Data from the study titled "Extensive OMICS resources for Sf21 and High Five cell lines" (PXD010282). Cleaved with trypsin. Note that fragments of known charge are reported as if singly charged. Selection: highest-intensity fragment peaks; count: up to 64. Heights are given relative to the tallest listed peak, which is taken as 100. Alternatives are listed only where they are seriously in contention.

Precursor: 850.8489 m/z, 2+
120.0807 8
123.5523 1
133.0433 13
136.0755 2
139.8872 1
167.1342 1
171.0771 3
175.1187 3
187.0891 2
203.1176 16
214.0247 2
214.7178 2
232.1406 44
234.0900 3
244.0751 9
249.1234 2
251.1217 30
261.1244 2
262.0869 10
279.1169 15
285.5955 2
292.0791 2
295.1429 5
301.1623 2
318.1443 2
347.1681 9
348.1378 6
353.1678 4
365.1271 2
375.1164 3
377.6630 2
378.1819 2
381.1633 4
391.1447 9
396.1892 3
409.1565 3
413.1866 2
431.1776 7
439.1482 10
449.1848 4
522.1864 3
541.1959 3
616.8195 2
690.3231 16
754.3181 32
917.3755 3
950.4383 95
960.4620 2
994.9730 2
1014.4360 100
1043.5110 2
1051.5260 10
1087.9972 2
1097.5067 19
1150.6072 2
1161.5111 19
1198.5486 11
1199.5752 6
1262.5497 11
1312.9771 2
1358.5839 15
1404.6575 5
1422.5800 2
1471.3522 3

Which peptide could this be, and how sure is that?
FMC[+57.0215]TFPYPYM[+15.9949]N[+0.9840]GR [fairly high]

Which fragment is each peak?
120.0807 -> Imm-F, 133.0433 -> Imm-C(cam), 136.0755 -> Imm-Y, 175.1187 -> y1, 232.1406 -> y2, 234.0900 -> internal C[+57.0215]T-CO, 244.0751 -> internal C[+57.0215]T-H2O, 249.1234 -> internal TF, 251.1217 -> a2, 261.1244 -> internal PY, 262.0869 -> internal C[+57.0215]T, 279.1169 -> b2, 292.0791 -> internal MC[+57.0215], 347.1681 -> y3, 377.6630 -> y6^2, 391.1447 -> internal C[+57.0215]TF-H2O, 409.1565 -> internal C[+57.0215]TF, 439.1482 -> b3, 522.1864 -> b4-H2O, 690.3231 -> y6-CH4SO, 754.3181 -> y6, 917.3755 -> y7, 950.4383 -> y8-CH4SO, 1014.4360 -> y8, 1097.5067 -> y9-CH4SO, 1161.5111 -> y9, 1198.5486 -> y10-CH4SO, 1262.5497 -> y10, 1358.5839 -> y11-CH4SO, 1422.5800 -> y11